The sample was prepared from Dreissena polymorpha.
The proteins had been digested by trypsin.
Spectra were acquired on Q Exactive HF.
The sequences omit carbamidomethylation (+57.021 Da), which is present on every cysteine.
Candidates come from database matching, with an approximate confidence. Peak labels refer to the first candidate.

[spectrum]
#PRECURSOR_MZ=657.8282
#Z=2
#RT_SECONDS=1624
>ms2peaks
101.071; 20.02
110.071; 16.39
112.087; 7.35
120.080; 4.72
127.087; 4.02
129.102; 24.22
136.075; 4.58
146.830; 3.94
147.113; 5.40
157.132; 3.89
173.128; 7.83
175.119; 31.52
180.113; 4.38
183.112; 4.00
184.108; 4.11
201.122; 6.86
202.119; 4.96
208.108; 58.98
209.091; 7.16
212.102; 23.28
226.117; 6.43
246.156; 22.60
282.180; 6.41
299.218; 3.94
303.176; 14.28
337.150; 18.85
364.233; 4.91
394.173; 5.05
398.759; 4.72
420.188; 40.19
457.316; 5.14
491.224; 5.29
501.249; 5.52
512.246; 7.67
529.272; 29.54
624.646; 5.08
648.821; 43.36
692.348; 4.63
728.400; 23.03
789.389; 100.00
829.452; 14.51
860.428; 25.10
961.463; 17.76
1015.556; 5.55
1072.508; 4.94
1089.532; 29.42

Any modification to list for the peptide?
None to report.

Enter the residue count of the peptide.
The peptide has 12 residues.

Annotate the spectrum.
{"175.12": "y1 +R", "246.16": "y2 +A", "303.18": "y3 +G", "529.27": "y5 +PE", "789.39": "y7 +PY", "860.43": "y8 +A", "961.46": "y9 +T", "1089.53": "y10 +Q", "226.12": "b2 +QP", "512.25": "y5-NH3", "1072.51": "y10-NH3", "208.11": "b2-H2O", "209.09": "b2-NH3", "337.15": "b3-NH3", "101.07": "a1", "648.82": "p-H2O(2+)", "112.09": "imm. R-NH3", "136.08": "imm. Y"}

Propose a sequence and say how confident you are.
#1 QPQTAPYPEGAR [firm]

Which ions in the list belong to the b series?
b2.